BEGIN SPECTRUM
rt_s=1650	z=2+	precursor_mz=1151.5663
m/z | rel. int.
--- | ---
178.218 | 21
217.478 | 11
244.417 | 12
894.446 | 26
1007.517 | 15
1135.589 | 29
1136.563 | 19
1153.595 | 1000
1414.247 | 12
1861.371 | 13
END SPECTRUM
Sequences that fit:
1. QEDLVNTSVYNILHEEDRK 0.60
2. none of these 0.40
Measured neutral mass: 2301.118 Da
Assigned peaks: 1153.595 y9, 1135.589 y9-H2O, 1136.563 y9-NH3

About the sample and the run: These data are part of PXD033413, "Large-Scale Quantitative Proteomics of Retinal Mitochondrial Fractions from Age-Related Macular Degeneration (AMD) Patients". In terms of species, the sample is from Homo sapiens. Sample details: material: retinal pigment epithelium, organelle-enriched fraction; clinical group: no AMD (Minnesota Grading System stage 1). Proteolysis was carried out with trypsin. Spectrometer: Orbitrap Fusion Lumos.